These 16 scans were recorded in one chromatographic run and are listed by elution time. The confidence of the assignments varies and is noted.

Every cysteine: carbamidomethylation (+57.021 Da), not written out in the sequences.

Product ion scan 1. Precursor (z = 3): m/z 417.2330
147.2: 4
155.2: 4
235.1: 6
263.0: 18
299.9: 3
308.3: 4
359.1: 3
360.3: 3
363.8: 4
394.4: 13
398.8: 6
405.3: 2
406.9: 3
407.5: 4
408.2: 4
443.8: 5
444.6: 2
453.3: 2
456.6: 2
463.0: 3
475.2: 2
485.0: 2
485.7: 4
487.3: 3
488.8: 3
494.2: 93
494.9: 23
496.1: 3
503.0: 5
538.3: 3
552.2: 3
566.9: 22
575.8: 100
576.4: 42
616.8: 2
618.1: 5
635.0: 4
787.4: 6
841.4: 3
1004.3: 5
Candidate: VM[+31.9898]TVGDKQLVK 90%
Mods: dioxidation on M2
Chemical formula: C53H96N14O18S
Backbone bonds with an ion: 9 of 10
Source protein: Glyceraldehyde-3-phosphate dehydrogenase (C8U37_105161, A0A2T5IN64)
Organism: Trichococcus patagoniensis
Residues the ladder does not order: G5-D6
Ions assigned:
ion	m/z
y3	359.1
y4	487.3
y5^2	308.3
y7	787.4
y7^2	394.4
y8^2	443.8
y9^2	494.2
y10^2	575.8
b2	263.0
b4	463.0
b6	635.0
b9	1004.3
b10^2	552.2
y10-H2O^2	566.9

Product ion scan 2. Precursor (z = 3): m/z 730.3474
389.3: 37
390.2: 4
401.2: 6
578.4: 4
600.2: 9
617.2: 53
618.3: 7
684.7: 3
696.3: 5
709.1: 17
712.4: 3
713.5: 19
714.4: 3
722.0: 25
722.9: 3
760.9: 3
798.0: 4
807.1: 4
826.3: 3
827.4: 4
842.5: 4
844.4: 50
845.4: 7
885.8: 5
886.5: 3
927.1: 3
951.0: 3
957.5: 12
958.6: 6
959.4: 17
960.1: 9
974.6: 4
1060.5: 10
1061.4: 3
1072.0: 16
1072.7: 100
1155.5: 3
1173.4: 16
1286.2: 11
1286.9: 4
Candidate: KLM[+15.9949]GFDVFYLTGSDEHGQ[+0.9840]K 85%; or anything else 15%
Mods: oxidation on M3 and deamidation on Q18
Chemical formula: C98H145N23O32S
Backbone bonds with an ion: 6 of 18
Source protein: Methionine--tRNA ligase (metG, A0A2T5IPC9)
Organism: Trichococcus patagoniensis
Residues the ladder does not order: K1-L2, G4-Y9, T11-G12, S13-G17, Q18-K19
Ions assigned:
ion	m/z
y7^2	401.2
y9	959.4
y10	1072.7
y17^2	974.6
b3	389.3
b17^2	957.5
y6-H2O	696.3
b3 isotope	390.2

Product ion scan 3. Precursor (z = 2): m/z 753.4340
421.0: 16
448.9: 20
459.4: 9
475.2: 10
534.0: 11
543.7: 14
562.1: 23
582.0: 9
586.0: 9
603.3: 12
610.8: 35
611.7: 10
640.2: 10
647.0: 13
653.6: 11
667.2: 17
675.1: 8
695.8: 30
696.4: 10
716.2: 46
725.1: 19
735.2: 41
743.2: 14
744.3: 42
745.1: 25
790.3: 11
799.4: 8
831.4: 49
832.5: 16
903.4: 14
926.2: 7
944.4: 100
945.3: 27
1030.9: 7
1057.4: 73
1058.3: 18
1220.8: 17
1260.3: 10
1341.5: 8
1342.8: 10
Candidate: N[+0.9840]GIYIIDLQKTVK 95%
Mods: deamidation on N1
Chemical formula: C69H116N16O21
Backbone bonds with an ion: 9 of 12
Source protein: Small ribosomal subunit protein uS2 (rpsB, A0A2T5IKB4)
Organism: Trichococcus patagoniensis
Residues the ladder does not order: K10-K13
Ions assigned:
ion	m/z
y4	475.2
y5	603.3
y6	716.2
y7	831.4
y8	944.4
y9	1057.4
y10	1220.8
y10^2	610.8
y11^2	667.2
y12^2	695.8
b4	448.9
b5	562.1
b6	675.1
b7	790.3
b8	903.4
b12-H2O	1341.5
a4	421.0
a5	534.0
precursor-H2O^2	744.3
y7 isotope	832.5
y8 isotope	945.3
y9 isotope	1058.3

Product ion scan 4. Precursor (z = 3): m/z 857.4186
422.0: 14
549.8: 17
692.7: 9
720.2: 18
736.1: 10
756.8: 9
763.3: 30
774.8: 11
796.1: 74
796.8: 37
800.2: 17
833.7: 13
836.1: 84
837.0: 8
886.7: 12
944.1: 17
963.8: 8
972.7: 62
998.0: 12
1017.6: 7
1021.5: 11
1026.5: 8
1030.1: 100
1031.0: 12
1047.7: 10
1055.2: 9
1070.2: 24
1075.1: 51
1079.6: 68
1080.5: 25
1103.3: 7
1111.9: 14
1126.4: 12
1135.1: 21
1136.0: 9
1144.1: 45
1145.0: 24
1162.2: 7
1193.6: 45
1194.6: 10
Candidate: ALVEVDGDMEKAVDYLREN[+0.9840]GM[+15.9949]AK 95%
Mods: deamidation on N19 and oxidation on M21
Chemical formula: C108H176N28O40S2
Backbone bonds with an ion: 12 of 22
Source protein: Elongation factor Ts (tsf, A0A2T5IK99)
Organism: Trichococcus patagoniensis
Residues the ladder does not order: A1-L2, G7-D8, M9-E10, A12-D14, Y15-E18, M21-K23
Ions assigned:
ion	m/z
y4	422.0
y9^2	549.8
y12^2	692.7
y13^2	756.8
y15^2	886.7
y17^2	972.7
y18^2	1030.1
y19^2	1079.6
y19^3	720.2
y20^2	1144.1
y20^3	763.3
y21^2	1193.6
y21^3	796.1
b18^2	1017.6
b19^2	1075.1
b20^2	1103.3
y20-H2O^2	1135.1
y16^2 or b17-H2O^2	944.1

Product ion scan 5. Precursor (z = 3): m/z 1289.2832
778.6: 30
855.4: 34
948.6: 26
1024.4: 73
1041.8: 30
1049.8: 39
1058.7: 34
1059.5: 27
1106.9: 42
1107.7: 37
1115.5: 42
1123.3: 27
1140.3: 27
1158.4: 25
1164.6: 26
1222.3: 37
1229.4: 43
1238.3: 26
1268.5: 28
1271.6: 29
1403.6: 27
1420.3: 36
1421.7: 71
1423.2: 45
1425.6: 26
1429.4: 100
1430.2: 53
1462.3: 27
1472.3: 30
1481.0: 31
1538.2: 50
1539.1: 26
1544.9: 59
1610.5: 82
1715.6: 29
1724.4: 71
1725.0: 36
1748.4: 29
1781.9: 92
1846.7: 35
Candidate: STLSQAIMGHPSYTITQGQ[+0.9840]VLLDGQDVTEM[+15.9949]EVDER 35%; or STLSQAIMGHPSYTITQ[+0.9840]GQVLLDGQDVTEM[+15.9949]EVDER 25%; or STLSQ[+0.9840]AIMGHPSYTITQGQVLLDGQDVTEM[+15.9949]EVDER 20%; or anything else 20%
These differ only in where the modification sits.
Ions assigned for the leading candidate:
ion	m/z
y10	1238.3
y12	1423.2
y13	1538.2
y20^2	1140.3
y25^2	1420.3
b22^2	1164.6
b23^2	1222.3
b27^2	1421.7
b28^2	1472.3
b30^2	1610.5
b32^2	1724.4
b33^2	1781.9
b34^2	1846.7
b11 or y9	1123.3
b32-NH3^2 or b32-H2O^2	1715.6
y13 isotope	1539.1

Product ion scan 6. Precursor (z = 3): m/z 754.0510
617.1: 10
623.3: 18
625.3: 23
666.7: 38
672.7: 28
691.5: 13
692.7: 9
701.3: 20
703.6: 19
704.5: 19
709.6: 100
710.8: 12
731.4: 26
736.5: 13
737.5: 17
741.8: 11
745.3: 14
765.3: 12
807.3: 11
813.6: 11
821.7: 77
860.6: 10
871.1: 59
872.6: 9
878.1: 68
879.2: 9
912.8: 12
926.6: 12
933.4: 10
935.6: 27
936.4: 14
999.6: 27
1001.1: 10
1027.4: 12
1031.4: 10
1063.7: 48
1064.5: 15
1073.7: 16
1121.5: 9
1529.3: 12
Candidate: AGVGPADYFPQLNAQLVEKQD 90%
Mods: none
Chemical formula: C101H154N26O33
Backbone bonds with an ion: 6 of 20
Source protein: Major membrane immunogen (Membrane-anchored lipoprotein) (C8U37_11116, A0A2T5IJG5)
Organism: Trichococcus patagoniensis
Peptide ends: one end was not made by the enzyme
Residues the ladder does not order: A1-F9, P10-A14, Q15-L16, K19-Q20
Ions assigned:
ion	m/z
b9	878.1
b14^2	701.3
b16^2	821.7
b17^2	871.1
b18^2	935.6
b20^2	1063.7
y6 or b8	731.4
y13^2 or b15^2	765.3
b15 or y13	1529.3
b9 isotope	879.2

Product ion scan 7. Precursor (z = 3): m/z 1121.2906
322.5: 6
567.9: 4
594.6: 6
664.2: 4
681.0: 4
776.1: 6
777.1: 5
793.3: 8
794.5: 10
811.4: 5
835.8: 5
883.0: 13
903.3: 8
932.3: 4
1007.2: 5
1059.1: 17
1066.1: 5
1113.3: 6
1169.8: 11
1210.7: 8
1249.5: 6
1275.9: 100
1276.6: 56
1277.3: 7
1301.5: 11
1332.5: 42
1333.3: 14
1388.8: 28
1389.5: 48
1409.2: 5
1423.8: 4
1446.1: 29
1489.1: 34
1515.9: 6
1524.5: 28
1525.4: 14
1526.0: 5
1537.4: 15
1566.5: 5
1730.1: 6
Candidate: NAQASILLPDDFVIVREEKVPIQLAPSEIR with an M+1 precursor 85%; or anything else 15%
Mods: none
Chemical formula: C151H250N40O46
Backbone bonds with an ion: 8 of 29
Source protein: Type IV pilus assembly protein PilM (C8U37_102109, A0A2T5IQB4)
Organism: Trichococcus patagoniensis
Residues the ladder does not order: N1-Q3, S5-I6, P9-D10, D11-V15, R16-E28, I29-R30
Ions assigned:
ion	m/z
y15^2	883.0
y20^2	1169.8
y22^2	1275.9
y23^2	1332.5
y24^2	1388.8
y26^2	1489.1
y27^2	1524.5
b8	811.4
b28^2	1537.4
b8-NH3	794.5

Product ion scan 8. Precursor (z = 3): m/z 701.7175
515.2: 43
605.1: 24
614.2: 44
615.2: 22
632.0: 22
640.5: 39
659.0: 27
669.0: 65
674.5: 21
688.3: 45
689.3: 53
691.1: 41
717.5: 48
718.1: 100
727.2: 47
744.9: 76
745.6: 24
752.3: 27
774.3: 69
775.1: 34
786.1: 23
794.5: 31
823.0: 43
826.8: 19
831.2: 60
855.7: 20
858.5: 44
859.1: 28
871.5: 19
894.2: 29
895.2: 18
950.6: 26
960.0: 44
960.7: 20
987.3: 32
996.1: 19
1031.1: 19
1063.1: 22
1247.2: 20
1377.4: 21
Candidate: LAEEILGDAEAIELVPVTAK plus a sodium ion in place of a proton (+21.982 Da), site not determined 90%
Source protein: Amino acid ABC transporter substrate-binding protein (PAAT family) (C8U37_11425, A0A2T5IHG3)
Organism: Trichococcus patagoniensis
Ions assigned:
ion	m/z
y5	515.2
y6	614.2
y7	727.2
y12^2	632.0
y13	1377.4
y13^2	689.3
y14^2	718.1
y15^2	774.3
y16^2	831.2
y18^2	960.0
b6	669.0
b10	1063.1
b15^2	794.5
b9-H2O	894.2
y6 isotope	615.2

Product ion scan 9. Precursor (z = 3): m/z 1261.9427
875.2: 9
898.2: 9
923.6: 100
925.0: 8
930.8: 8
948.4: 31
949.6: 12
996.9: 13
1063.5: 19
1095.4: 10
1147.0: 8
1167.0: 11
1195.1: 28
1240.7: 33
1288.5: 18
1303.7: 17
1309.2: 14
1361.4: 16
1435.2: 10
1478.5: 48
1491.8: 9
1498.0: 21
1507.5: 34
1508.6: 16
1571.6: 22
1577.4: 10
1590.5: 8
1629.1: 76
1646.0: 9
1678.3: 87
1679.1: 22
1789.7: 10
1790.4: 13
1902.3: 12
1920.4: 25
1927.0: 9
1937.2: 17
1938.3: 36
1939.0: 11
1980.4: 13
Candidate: ISNIVDEGSFDEWNALM[+15.9949]PEENPLAFPGYENKLK with an M+1 precursor 65%; or ISNIVDEGSFDEWN[+0.9840]ALM[+15.9949]PEENPLAFPGYENKLK 10%; or anything else 25%
Either deamidation, or the instrument picked a heavier isotope.
Ions assigned for the leading candidate:
ion	m/z
y8	948.4
y9	1095.4
y15^2	875.2
y16^2	923.6
y17^2	996.9
y22^2	1303.7
y23^2	1361.4
y25^2	1478.5
y27^2	1571.6
y28^2	1629.1
y29^2	1678.3
b20^2	1147.0
b23^2	1309.2
b12-H2O	1288.5
y31^3 or b21-H2O^2	1195.1
y8 isotope	949.6

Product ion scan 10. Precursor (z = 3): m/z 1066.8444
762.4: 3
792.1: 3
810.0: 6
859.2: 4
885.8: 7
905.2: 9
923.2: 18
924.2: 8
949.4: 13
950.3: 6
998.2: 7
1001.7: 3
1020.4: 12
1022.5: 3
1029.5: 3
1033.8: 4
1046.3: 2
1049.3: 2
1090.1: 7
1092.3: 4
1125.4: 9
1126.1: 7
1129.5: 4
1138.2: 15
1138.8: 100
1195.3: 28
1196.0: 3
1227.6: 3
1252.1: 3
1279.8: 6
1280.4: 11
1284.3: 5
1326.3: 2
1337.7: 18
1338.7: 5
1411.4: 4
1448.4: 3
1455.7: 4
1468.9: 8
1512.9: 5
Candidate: DM[+15.9949]DFDGLIPALSTGKIDM[+31.9898]IIAGMNPTEER 20%; or DM[+15.9949]DFDGLIPALSTGKIDMIIAGM[+31.9898]NPTEER 15%; or anything else 65%
These differ only in where the modification sits.
Ions assigned for the leading candidate:
ion	m/z
y20^2	1090.1
y21^2	1138.8
y22^2	1195.3
y24^2	1280.4
y25^2	1337.7
b7	810.0
b8	923.2
b9	1020.4
b23^2	1227.6
b24^2	1284.3
y7-NH3	859.2
b7-H2O	792.1
b8-H2O	905.2
b8 isotope	924.2

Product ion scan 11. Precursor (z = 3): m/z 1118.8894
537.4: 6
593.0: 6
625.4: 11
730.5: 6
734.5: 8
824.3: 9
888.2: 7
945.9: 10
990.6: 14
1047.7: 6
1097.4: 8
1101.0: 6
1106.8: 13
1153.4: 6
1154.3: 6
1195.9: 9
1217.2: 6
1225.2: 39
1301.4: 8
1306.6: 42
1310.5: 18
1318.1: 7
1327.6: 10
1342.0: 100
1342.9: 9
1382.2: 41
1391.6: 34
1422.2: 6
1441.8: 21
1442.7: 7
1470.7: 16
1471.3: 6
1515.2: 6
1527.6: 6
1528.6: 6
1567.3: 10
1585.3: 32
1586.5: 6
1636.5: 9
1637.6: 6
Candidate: ALDNGTVAYAALDVFDEEPLPAASPLWNHEK with an M+1 precursor 85%; or ALDN[+0.9840]GTVAYAALDVFDEEPLPAASPLWNHEK 5%
Either deamidation, or the instrument picked a heavier isotope.
Mods: none
Chemical formula: C152H225N37O49
Backbone bonds with an ion: 12 of 30
Source protein: Phosphoglycerate dehydrogenase-like enzyme (C8U37_10180, A0A2T5IQY6)
Organism: Trichococcus patagoniensis
Residues the ladder does not order: A1-L2, G5-T6, D13-V14, F15-E18, P19-L20, P21-K31
Ions assigned for the leading candidate:
ion	m/z
y11^2	625.4
y13^2	730.5
y17^2	990.6
y19^2	1097.4
y22^2	1225.2
y23^2	1306.6
y24^2	1342.0
y25^2	1391.6
y27^2	1470.7
y28^2	1527.6
y29^2	1585.3
b11	1047.7
y13-H2O	1441.8

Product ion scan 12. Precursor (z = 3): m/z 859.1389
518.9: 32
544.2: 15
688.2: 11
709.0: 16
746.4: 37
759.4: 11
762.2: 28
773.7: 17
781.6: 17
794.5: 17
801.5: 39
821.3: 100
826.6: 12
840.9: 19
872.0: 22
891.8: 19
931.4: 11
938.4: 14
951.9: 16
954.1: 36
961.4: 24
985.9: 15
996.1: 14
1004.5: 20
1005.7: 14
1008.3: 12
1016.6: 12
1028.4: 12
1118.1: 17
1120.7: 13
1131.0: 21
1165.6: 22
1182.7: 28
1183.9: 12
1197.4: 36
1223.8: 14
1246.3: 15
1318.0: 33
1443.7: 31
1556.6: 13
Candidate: LPEGFQTAEKVLENGFIDKIVAR with an M+1 precursor 80%; or anything else 20%
Ions assigned:
ion	m/z
y8	961.4
y12^2	688.2
y14^2	801.5
y17^2	951.9
y18^2	1016.6
y20^2	1118.1
y21^2	1182.7
y22^3	821.3
b5	544.2
b14	1556.6
b21^2	1165.6
b16-H2O^2	872.0
b18-H2O^2	985.9

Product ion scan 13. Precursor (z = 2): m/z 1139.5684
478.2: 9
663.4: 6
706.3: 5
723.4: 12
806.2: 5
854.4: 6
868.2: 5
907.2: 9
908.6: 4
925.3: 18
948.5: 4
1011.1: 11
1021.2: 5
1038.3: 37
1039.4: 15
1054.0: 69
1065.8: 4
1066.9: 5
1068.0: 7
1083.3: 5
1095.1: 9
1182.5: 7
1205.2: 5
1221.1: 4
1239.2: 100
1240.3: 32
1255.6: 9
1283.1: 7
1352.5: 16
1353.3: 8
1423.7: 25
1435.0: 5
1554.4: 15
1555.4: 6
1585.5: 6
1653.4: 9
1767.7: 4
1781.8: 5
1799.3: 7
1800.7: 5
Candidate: GIPLENVMAIGDNFNDVSMLK with an M+1 precursor 99%
Mods: none
Chemical formula: C99H161N25O32S2
Backbone bonds with an ion: 10 of 20
Source protein: Cof subfamily protein (Haloacid dehalogenase superfamily)/HAD superfamily hydrolase (TIGR01484 family) (C8U37_12317, A0A2T5IBP5)
Organism: Trichococcus patagoniensis
Residues the ladder does not order: G1-I2, P3-E5, G11-F14, D16-V17, S18-K21
Ions assigned:
ion	m/z
y4	478.2
y7	806.2
y11	1239.2
y12	1352.5
y13	1423.7
y14	1554.4
y15	1653.4
y16	1767.7
y19^2	1054.0
b7	723.4
b8	854.4
b9	925.3
b10	1038.3
b15	1585.5
b7-NH3	706.3
b9-H2O	907.2
b17-H2O	1781.8
b10 isotope	1039.4
y11 isotope	1240.3
y14 isotope	1555.4

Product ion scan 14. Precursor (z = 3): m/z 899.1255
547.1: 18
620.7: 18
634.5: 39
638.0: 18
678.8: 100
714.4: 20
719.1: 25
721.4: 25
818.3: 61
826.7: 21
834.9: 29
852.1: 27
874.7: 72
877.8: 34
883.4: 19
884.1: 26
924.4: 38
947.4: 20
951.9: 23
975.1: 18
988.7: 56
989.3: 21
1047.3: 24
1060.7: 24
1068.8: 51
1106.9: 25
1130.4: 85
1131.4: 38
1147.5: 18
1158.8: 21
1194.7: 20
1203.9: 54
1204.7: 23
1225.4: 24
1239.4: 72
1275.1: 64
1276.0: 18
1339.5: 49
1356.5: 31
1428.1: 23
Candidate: MKIAVDAM[+31.9898]GGDFAPQAIVEGILM[+15.9949]AAK 20%; or M[+31.9898]KIAVDAMGGDFAPQAIVEGILM[+15.9949]AAK 15%; or anything else 65%
These differ only in where the modification sits.
Ions assigned for the leading candidate:
ion	m/z
y9	947.4
y10	1060.7
y13	1356.5
y13^2	678.8
y14^2	714.4
b12^2	634.5
b13	1339.5
b16^2	818.3
b17^2	874.7
b18^2	924.4
b19^2	988.7
b22^2	1130.4
b23^2	1203.9
b24^2	1239.4
b25^2	1275.1
y19-H2O^2	975.1
b14^2 or y7	719.1

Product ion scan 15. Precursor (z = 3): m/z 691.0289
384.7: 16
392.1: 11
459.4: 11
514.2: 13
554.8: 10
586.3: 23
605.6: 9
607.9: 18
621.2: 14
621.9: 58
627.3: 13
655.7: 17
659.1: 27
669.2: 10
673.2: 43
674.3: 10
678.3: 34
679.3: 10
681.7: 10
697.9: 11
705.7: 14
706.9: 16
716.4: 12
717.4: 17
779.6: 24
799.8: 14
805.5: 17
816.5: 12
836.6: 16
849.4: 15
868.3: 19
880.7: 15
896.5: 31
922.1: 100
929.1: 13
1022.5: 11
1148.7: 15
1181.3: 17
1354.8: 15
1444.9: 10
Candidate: LTTETAIDALAAALGSVHGPY 90%
Mods: none
Chemical formula: C92H147N23O31
Backbone bonds with an ion: 8 of 20
Source protein: Fructose-bisphosphate aldolase (C8U37_11733, A0A2T5IF45)
Organism: Trichococcus patagoniensis
Peptide ends: one end was not made by the enzyme
Residues the ladder does not order: L1-T2, T3-A12, S16-V17, P20-Y21
Ions assigned:
ion	m/z
y6	659.1
y7	716.4
y19^2	929.1
b12^2	586.3
b13^2	621.9
b14^2	678.3
b15^2	706.9
b17^2	799.8
b18^2	868.3
b19^2	896.5
b15-H2O^2	697.9

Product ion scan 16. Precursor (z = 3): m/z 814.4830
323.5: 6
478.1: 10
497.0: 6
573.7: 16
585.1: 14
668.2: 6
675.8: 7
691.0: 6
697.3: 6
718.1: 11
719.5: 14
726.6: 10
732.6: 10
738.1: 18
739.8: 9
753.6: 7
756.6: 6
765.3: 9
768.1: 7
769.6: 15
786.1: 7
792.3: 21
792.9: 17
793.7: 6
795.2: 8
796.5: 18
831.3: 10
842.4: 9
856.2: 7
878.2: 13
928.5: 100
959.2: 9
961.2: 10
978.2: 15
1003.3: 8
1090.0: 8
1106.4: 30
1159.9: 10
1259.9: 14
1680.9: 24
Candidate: VEEGAVTAVFGLGAIGLAVIQGLKK with an M+1 precursor 90%
Mods: none
Chemical formula: C112H190N28O32
Backbone bonds with an ion: 7 of 24
Source protein: S-(hydroxymethyl)glutathione dehydrogenase (C8U37_10426, A0A2T5INK7)
Organism: Trichococcus patagoniensis
Residues the ladder does not order: V1-E2, E3-A5, T7-A8, V9-F10, L12-I20, Q21-K25
Ions assigned:
ion	m/z
y5	573.7
y14^2	691.0
y15^2	719.5
y17^2	842.4
y19^2	928.5
y20^2	978.2
y23^2	1106.4
y23^3	738.1
b6	585.1
b10	1003.3
b17^2 or y16^2	792.9
y18^2 or b19^2	878.2

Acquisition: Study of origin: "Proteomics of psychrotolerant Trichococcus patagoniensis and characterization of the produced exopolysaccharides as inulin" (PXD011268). Species sampled: Trichococcus patagoniensis. The sample: strain: DSM 18806T; material: cells; treatment: growth at 30 °C; extract: French press lysate, in-gel tryptic digest; fraction: gel slice c. Proteins were cut into peptides with trypsin. Tandem mass spectra were obtained on LTQ Orbitrap by means of CID fragmentation. Low-resolution MS/MS; allow 0.5 m/z on fragment masses.